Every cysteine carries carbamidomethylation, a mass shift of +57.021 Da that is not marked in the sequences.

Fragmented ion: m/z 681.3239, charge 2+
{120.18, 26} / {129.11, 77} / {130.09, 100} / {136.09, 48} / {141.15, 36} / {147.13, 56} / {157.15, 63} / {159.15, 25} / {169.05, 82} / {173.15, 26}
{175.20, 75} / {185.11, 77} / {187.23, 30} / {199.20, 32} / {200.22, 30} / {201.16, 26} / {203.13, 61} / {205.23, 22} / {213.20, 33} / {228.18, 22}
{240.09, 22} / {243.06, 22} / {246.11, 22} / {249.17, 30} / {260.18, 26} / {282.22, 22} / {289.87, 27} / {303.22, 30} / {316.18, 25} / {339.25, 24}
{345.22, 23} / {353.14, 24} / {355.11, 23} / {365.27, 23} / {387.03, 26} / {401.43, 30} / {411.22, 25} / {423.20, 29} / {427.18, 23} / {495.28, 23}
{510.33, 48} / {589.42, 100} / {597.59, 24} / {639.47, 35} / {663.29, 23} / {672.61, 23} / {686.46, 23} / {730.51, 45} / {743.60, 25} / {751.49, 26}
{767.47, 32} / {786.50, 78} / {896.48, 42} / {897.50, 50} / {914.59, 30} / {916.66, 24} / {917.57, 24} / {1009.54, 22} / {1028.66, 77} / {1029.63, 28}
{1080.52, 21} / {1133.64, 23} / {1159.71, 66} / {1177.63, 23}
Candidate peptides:
1) TTMNQFESYIK (prob. 99%)
Monoisotopic mass: 1360.6333 Da; Backbone bonds with an ion: 9 of 10; Observed mass: 1360.633 Da
Interpreted peaks:
- immonium F, 120.18
- y1-H2O, 129.11
- immonium Y, 136.09
- y1, 147.13
- a2, 175.20
- b2-H2O, 185.11
- b2, 203.13
- y2, 260.18
- b3-H2O, 316.18
- y3, 423.20
- y4, 510.33
- y5, 639.47
- precursor-H2O++, 672.61
- y6, 786.50
- y7, 914.59
- y8, 1028.66
- y8 13C, 1029.63
- y9, 1159.71

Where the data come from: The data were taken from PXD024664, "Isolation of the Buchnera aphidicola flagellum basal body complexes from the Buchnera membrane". Biological source: Buchnera aphidicola str. APS (Acyrthosiphon pisum). Recorded for this sample: strain: APS (symbiont of Acyrthosiphon pisum); material: Buchnera cells isolated from pea aphids; host: Acyrthosiphon pisum line LSR1, 4th instar. The peptides come from proteins digested with trypsin. The spectra were recorded on Orbitrap Fusion. Fragment masses are of low resolution, good to about 0.5 m/z.